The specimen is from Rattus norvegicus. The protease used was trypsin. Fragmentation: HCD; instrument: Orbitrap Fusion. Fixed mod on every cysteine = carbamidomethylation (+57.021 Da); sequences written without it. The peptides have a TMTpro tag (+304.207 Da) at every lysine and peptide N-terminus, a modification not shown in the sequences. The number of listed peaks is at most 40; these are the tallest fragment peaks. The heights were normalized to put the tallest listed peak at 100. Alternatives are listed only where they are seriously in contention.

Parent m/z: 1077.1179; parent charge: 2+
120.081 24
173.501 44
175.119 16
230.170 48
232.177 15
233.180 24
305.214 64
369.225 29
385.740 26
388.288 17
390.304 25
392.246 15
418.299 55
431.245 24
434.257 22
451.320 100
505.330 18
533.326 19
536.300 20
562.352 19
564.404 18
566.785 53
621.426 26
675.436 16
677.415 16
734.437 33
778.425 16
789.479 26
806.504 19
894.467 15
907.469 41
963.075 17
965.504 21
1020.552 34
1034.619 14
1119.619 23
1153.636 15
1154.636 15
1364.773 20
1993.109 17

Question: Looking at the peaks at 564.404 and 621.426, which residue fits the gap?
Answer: The gap equals 57.022 and corresponds to glycine (G), which has a residue mass of 57.021.

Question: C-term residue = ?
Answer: Lysine, i.e. K.

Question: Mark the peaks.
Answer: 451.320 [y1+], 564.404 [y2+], 621.426 [y3+], 806.504 [y5+], 1034.619 [y7+], 392.246 [b1+], 536.300 [b3+], 778.425 [b5+], 907.469 [b6+], 1020.552 [b7+], 1119.619 [b8+], 675.436 [y4-NH3+], 789.479 [y5-NH3+], 305.214 [tag ion]

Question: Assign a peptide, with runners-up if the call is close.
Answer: SGSLEELVLDNAGLK
Confidence: secure, 99%
Could also be: none close

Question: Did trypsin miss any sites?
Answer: No.

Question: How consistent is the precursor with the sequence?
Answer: Computed m/z 1077.1191, giving -1.1 ppm error.